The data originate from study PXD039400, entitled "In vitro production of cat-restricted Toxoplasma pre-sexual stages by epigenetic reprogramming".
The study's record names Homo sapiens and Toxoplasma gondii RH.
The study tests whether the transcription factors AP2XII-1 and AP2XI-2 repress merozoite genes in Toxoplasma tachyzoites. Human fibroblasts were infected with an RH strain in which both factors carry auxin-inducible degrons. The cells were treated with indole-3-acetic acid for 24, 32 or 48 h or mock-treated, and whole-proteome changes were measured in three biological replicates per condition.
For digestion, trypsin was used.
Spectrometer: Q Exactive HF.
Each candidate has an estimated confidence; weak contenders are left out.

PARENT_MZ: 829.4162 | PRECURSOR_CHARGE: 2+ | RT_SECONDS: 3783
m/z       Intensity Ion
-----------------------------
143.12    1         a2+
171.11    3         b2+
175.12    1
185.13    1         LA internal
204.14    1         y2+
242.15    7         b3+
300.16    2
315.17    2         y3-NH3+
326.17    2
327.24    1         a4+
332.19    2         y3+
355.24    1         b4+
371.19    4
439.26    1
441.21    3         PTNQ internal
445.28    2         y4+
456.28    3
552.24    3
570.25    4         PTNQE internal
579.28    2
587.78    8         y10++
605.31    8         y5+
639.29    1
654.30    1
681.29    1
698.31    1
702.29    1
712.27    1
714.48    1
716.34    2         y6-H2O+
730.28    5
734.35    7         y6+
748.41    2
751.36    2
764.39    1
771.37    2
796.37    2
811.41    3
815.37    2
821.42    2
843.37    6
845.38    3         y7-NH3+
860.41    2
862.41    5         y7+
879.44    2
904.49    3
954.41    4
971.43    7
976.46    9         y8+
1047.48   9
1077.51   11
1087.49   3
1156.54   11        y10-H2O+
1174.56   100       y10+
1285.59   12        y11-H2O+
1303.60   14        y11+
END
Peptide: GLALEPTNQEC[+57.0215]IQGK
Confidence in the match: very high, 99%
Modified residues: carbamidomethylation on C11 | Bonds covered: 11 of 14 | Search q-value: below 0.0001 | Organism: Toxoplasma gondii | Precursor neutral mass: 1656.818 Da